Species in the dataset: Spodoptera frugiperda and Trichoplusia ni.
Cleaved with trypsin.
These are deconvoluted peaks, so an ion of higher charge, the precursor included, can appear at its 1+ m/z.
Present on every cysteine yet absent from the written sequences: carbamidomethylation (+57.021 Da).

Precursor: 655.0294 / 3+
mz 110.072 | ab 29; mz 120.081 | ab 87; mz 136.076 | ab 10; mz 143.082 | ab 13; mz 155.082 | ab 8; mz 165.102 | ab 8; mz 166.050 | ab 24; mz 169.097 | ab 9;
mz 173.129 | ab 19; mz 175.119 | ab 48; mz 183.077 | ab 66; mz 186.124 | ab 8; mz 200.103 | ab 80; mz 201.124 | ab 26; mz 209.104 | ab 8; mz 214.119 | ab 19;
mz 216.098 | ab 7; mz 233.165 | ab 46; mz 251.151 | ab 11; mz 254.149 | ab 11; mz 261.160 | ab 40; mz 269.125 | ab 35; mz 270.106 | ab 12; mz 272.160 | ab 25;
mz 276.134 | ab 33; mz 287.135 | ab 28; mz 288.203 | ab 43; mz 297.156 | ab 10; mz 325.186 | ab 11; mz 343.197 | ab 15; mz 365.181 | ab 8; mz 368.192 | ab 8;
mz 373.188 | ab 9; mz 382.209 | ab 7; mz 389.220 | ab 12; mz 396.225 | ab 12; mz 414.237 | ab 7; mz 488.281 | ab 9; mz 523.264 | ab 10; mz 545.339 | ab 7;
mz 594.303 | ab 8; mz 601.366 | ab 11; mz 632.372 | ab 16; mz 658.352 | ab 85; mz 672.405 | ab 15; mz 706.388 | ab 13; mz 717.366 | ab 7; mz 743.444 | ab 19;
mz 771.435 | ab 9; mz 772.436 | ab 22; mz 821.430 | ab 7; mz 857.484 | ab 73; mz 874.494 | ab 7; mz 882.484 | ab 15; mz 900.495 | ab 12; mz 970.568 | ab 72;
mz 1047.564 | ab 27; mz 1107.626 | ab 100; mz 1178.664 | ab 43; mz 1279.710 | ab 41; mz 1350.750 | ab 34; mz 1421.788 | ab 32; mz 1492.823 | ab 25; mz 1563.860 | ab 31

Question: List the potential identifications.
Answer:
1. AQSLAAAATAHLNAALAELR	99%

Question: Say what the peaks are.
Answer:
110.072 → H immonium
143.082 → internal-AA
173.129 → internal-SL-CO
175.119 → y1
183.077 → b2-NH3
200.103 → b2
201.124 → internal-SL
209.104 → internal-AH
214.119 → internal-AAA
216.098 → internal-QS
251.151 → internal-HL
254.149 → internal-SLA-H2O
269.125 → b3-H2O
270.106 → b3-NH3
272.160 → internal-SLA
287.135 → b3
288.203 → y2
343.197 → internal-SLAA
382.209 → b4-H2O
488.281 → y4
601.366 → y5
672.405 → y6
743.444 → y7
857.484 → y8
882.484 → y18²⁺
970.568 → y9
1107.626 → y10
1178.664 → y11
1279.710 → y12
1350.750 → y13
1421.788 → y14
1492.823 → y15
1563.860 → y16